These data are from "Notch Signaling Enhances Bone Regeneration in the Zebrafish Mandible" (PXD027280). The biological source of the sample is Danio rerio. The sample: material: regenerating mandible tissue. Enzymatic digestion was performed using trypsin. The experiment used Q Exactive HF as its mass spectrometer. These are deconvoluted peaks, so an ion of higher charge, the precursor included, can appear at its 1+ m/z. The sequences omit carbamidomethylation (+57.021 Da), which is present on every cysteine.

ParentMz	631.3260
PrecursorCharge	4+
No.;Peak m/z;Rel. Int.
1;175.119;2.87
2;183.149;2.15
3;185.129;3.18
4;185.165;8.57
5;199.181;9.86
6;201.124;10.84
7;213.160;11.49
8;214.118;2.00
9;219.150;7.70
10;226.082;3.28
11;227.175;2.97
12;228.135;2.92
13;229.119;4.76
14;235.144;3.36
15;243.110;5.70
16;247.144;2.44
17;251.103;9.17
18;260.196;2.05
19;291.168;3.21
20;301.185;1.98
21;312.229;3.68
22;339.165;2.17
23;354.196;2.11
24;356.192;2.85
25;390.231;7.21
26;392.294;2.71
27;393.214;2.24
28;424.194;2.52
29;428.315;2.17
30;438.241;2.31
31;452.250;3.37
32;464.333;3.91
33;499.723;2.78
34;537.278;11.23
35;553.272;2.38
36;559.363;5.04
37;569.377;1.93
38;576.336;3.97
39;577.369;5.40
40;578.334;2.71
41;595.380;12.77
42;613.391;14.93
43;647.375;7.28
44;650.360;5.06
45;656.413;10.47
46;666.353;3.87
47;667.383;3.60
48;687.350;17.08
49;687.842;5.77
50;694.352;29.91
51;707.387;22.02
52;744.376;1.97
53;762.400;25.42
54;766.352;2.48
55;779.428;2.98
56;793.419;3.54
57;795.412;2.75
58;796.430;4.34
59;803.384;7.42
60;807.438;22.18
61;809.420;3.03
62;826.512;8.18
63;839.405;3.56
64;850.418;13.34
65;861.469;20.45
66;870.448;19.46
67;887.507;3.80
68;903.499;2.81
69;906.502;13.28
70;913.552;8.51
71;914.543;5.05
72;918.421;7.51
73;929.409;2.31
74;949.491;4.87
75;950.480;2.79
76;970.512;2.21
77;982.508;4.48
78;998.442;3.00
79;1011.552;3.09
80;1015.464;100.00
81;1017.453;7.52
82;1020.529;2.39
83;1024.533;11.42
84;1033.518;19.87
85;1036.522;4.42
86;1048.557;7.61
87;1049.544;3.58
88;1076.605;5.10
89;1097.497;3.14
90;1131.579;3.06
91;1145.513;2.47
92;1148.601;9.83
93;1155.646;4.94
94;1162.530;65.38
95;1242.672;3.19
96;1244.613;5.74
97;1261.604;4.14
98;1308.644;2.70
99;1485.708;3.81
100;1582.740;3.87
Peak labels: y6 (803.38); y7 (918.42); y8 (1015.46); y8+++ (339.17); y9 (1162.53); y10 (1261.60); y11++ (687.84); b2 (229.12); b6 (694.35); b7 (807.44); b8 (906.50); b10 (1148.60); y8-NH3 (998.44); y8-NH3++ (499.72); y9-NH3 (1145.51); y12-NH3 (1485.71); b10-NH3 (1131.58); a2 (201.12); a6 (666.35); NQL internal (356.19)
Rank 1: IDTHNIIVNQLVFPDNERPCK, 99%
Modifications: only the fixed ones | Molecular formula: C110H176N32O34S | Monoisotopic mass: 2521.2747 Da | Precursor error: +0.1 ppm | Explained intensity: 39% | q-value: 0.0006 | Taxon: Danio rerio | Observed mass: 2521.275 Da | Residues the ladder does not order: I1-D2, T3-I6, N9-Q10, N16-K21